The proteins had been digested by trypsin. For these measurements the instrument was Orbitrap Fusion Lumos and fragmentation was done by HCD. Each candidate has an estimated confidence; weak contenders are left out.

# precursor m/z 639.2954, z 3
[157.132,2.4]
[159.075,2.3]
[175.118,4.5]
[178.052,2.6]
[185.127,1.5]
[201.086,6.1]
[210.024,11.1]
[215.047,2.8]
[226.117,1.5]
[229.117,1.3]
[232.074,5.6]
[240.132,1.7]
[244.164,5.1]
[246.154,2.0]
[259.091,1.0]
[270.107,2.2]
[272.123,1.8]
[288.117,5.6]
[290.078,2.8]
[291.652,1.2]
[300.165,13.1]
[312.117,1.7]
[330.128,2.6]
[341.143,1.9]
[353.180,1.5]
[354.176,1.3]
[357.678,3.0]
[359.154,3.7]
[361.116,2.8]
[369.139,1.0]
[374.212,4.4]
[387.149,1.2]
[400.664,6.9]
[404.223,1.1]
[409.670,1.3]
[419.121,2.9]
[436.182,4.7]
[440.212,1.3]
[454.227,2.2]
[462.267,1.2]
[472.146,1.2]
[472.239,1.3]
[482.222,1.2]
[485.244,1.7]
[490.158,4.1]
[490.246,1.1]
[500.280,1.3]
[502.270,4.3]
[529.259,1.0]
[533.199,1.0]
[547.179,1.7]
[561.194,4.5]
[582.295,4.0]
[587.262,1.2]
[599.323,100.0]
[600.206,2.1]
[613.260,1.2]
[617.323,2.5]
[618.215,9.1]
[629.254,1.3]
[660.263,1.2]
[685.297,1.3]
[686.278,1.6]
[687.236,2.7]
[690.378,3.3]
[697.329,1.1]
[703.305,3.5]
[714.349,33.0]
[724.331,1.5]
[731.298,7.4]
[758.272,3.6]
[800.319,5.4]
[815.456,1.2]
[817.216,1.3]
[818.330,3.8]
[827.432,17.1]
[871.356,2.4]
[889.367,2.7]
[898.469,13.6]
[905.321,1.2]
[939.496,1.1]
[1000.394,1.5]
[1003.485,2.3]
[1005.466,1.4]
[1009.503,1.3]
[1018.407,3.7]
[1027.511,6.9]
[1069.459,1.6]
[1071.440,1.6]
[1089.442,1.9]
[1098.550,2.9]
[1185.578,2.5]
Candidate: AC[Carbamidomethyl]EEAGISAEAIDPQQAR [near certain, 99%]
Formula: C77H126N24O31S
Calculated monoisotopic mass: 1914.8742 Da
Mass error: -5.1 ppm
Cleavages seen: 16 of 17
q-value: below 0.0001
Residues the ladder does not order: A1-C2
Assignments:
m/z 157.132: int(AI-CO)
m/z 159.075: int(SA)
m/z 175.118: y1
m/z 185.127: int(AI)
m/z 201.086: int(EA)
m/z 226.117: int(PQ)
m/z 229.117: int(ID)
m/z 232.074: b2
m/z 246.154: y2
m/z 259.091: int(EE)
m/z 270.107: int(SAE-H2O)
m/z 272.123: int(AEA)
m/z 288.117: int(SAE)
m/z 290.078: int(C[Carbamidomethyl]E)
m/z 291.652: y5-NH3²⁺
m/z 300.165: y5²⁺
m/z 312.117: int(EEA-H2O)
m/z 330.128: int(EEA)
m/z 341.143: int(DPQ)
m/z 354.176: int(PQQ)
m/z 357.678: y6²⁺
m/z 359.154: int(SAEA)
m/z 361.116: b3
m/z 374.212: y3
m/z 387.149: int(EEAG)
m/z 419.121: int(C[Carbamidomethyl]EE)
m/z 454.227: int(IDPQ)
m/z 472.146: b4-H2O
m/z 485.244: y4-NH3
m/z 490.158: b4
m/z 502.270: y4
m/z 533.199: a5
m/z 561.194: b5
m/z 582.295: y5-NH3
m/z 599.323: y5
m/z 600.206: b6-H2O
m/z 618.215: b6
m/z 697.329: y6-NH3
m/z 703.305: a7
m/z 714.349: y6
m/z 731.298: b7
m/z 800.319: b8-H2O
m/z 818.330: b8
m/z 827.432: y7
m/z 871.356: b9-H2O
m/z 889.367: b9
m/z 898.469: y8
m/z 1000.394: b10-H2O
m/z 1009.503: y9-H2O
m/z 1018.407: b10
m/z 1027.511: y9
m/z 1071.440: b11-H2O
m/z 1089.442: b11
m/z 1098.550: y10
m/z 1185.578: y11